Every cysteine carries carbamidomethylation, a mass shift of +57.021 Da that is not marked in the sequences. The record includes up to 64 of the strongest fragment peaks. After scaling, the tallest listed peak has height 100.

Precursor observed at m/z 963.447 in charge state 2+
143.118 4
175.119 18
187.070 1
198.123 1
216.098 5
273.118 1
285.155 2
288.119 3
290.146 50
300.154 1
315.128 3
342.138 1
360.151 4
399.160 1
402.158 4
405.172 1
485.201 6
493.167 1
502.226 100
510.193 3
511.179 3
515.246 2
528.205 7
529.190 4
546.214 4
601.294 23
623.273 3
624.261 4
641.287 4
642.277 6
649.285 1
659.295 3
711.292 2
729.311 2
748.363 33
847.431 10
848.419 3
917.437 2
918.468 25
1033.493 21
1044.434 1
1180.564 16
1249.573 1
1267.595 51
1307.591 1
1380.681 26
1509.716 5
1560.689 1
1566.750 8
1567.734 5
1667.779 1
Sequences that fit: {"GSNTGELSFDAVFVPDDR": "confident"}
Modified residues: none
Chemical formula: C83H124N22O31
Calculated monoisotopic mass: 1924.8803 Da
Intensity explained: 91%
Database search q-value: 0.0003
Neutral mass: 1924.879 Da
Residues whose order the peaks leave open: G1-N3
Explained peaks: y1 175.12, y2 290.15, y3 405.17, y4 502.23, y5 601.29, y6 748.36, y7 847.43, y8 918.47, y9 1033.49, y10 1180.56, y11 1267.60, y12 1380.68, y13 1509.72, y14 1566.75, y15 1667.78, b4 360.15, b6 546.21, b7 659.30, y2-17 273.12, y4-17 485.20, y11-18 1249.57, b4-18 342.14, b5-18 399.16, b6-18 528.21, b6-17 529.19, b7-18 641.29, b7-17 642.28, b8-17 729.31, b13-18 1307.59, int(GE) 187.07, int(NT) 216.10, int(TGE) 288.12, int(GEL) 300.15

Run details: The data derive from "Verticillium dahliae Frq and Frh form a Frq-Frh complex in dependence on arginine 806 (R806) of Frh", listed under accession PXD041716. Species of origin: Verticillium dahliae JR2. Experimental condition: strain: JR2; material: mycelium; medium: simulated xylem medium; time: 2 days; extract: GFP pull-down eluate. Protein cleavage by trypsin. The measurements were made on Q Exactive HF. These are deconvoluted peaks, so an ion of higher charge, the precursor included, can appear at its 1+ m/z.